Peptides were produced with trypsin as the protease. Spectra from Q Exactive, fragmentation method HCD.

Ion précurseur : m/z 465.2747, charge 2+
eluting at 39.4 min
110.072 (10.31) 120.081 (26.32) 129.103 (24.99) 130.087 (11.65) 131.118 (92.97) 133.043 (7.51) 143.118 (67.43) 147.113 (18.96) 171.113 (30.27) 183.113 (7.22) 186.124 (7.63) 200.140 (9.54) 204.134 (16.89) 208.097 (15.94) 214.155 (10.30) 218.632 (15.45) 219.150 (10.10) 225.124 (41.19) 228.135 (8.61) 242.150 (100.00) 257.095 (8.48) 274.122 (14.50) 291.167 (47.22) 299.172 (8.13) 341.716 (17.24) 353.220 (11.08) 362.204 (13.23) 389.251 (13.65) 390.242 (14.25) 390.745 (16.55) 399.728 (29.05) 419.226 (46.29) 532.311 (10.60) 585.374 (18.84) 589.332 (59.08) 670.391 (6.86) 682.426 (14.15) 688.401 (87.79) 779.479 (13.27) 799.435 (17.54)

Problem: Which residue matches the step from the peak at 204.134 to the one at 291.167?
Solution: That is a gap of 87.033, so it matches serine (S) (residue mass 87.032).

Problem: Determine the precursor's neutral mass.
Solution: That works out to 928.535 Da: (m/z − 1.00728) × 2.

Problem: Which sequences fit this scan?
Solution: IQVGLGASGK
Assignment confidence: firm

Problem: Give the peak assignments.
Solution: {"y1-H2O": 129.103, "y1-NH3": 130.087, "int(GL-CO)": 143.118, "y1": 147.113, "int(GL)": 171.113, "y2-H2O": 186.124, "int(QV-CO)": 200.140, "y2": 204.134, "a2": 214.155, "b2-NH3": 225.124, "int(QV)": 228.135, "b2": 242.150, "y3": 291.167, "int(GLGA)": 299.172, "y4": 362.204, "y9-H2O 2+": 399.728, "y5": 419.226, "y6": 532.311, "y7": 589.332, "y8-H2O": 670.391, "y8": 688.401, "y9-NH3": 799.435}

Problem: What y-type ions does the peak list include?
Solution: y1, y2, y3, y4, y5, y6, y7 and y8.

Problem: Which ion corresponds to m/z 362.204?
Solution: The annotation at m/z 362.204 is y4, which stands for the last 4 residues (ASGK), charge 1+.

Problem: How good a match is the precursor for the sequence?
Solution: Calculated m/z 465.2744 implies an error of +0.7 ppm.